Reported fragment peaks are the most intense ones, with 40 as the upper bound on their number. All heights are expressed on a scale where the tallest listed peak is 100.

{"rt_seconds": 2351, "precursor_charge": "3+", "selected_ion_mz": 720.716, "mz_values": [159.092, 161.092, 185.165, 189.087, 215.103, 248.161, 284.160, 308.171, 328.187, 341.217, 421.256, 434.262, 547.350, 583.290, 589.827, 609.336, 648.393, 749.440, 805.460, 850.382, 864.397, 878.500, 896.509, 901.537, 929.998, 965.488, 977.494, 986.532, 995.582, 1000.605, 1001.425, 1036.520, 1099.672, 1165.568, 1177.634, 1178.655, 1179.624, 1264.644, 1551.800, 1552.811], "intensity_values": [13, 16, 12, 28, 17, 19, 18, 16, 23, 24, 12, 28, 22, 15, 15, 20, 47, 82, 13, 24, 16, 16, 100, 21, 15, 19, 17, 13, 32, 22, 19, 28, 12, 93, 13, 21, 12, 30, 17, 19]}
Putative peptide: STIGIHPVC(+57.02)AEVFTTLSVTK (0.99)
Mods: carbamidomethylation on C9; Calculated mass: 2159.1296 Da; Share of listed intensity explained: 75%; Protein match: Thioredoxin reductase 1, cytoplasmic (TXNRD1, Q16881); Precursor neutral mass: 2159.126 Da; Order not shown by the fragments: S1-T2, G4-H6, P7-V8, S17-V18, T19-K20
Identified fragments: {"248.161": "y2", "434.262": "y4", "547.350": "y5", "648.393": "y6", "749.440": "y7", "896.509": "y8", "995.582": "y9", "1551.800": "y14", "929.998": "y17(2+)", "986.532": "y18(2+)", "189.087": "b2", "609.336": "b6", "805.460": "b8", "965.488": "b9", "1036.520": "b10", "1165.568": "b11", "583.290": "b11(2+)", "1264.644": "b12", "878.500": "y8-18", "1177.634": "y11-18", "589.827": "y11-17(2+)", "284.160": "b3-18", "161.092": "a2", "308.171": "int. GIH", "421.256": "int. IGIH", "1552.811": "y14+i"}
Likely co-fragmented peptide: IVQVVTAEAVAVLK [z=2] - b3 341.217, y9 901.537, y10 1000.605, y11 1099.672

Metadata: organism=Homo sapiens. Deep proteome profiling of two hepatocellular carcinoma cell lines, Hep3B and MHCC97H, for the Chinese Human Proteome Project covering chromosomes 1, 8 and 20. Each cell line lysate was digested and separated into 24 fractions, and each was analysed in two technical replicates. Sample conditions: run type: fraction series; strain: MHCC97H; material: cells; health: hepatocellular carcinoma; method: Q Exactive, data-dependent LC-MS/MS; fraction: fraction 14. Ions fragmented via HCD.